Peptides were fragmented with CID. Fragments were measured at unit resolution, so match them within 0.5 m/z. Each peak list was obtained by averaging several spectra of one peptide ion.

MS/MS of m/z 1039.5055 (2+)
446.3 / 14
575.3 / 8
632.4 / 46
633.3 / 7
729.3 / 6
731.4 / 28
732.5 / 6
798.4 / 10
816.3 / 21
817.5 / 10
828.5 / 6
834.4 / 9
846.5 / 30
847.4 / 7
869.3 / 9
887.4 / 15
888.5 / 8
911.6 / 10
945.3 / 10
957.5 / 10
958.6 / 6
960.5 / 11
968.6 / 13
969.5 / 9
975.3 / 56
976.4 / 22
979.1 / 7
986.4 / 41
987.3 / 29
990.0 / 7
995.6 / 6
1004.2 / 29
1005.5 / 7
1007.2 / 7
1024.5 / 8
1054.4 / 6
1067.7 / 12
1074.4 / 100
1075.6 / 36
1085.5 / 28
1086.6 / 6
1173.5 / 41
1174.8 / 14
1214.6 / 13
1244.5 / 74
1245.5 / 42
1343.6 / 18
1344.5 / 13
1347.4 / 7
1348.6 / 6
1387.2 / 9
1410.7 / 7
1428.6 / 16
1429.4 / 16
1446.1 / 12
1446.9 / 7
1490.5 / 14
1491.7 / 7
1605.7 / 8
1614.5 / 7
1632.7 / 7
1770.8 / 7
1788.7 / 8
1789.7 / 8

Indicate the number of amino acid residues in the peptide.
Its length is 21 residues.

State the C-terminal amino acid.
Arginine (R).

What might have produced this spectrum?
GTVGGTDFVAVVEDVGEGVDR
Est. probability: 99%

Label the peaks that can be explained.
- y10, 1074.4
- y12, 1244.5
- y9, 975.3
- y6, 632.4
- y12 isotope, 1245.5
- b11-H2O, 986.4
- y11, 1173.5
- y10 isotope, 1075.6
- y8, 846.5
- b11-H2O isotope, 987.3
- b11, 1004.2
- b12-H2O, 1085.5
- y7, 731.4
- y9 isotope, 976.4
- b9-H2O, 816.3
- y13, 1343.6
- b15-H2O, 1428.6
- b15-H2O isotope, 1429.4
- b10-H2O, 887.4
- y4, 446.3
- y14, 1490.5
- b13-H2O, 1214.6
- y13 isotope, 1344.5
- y19^2, 960.5
- y9-H2O, 957.5
- b9, 834.4
- b10-H2O isotope, 888.5
- b19, 1788.7
- b19 isotope, 1789.7
- y15, 1605.7
- y5, 575.3
- b17, 1632.7
- y14 isotope, 1491.7
- y8 isotope, 847.4
- y6 isotope, 633.3
- b17-H2O, 1614.5
- b19-H2O, 1770.8
- b14, 1347.4
- b12-H2O isotope, 1086.6
- b14 isotope, 1348.6
- y7 isotope, 732.5
- y8-H2O, 828.5
- y9-H2O isotope, 958.6

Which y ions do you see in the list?
y4, y5, y6, y7, y8, y9, y10, y11, y12, y13, y14, y15 and y19.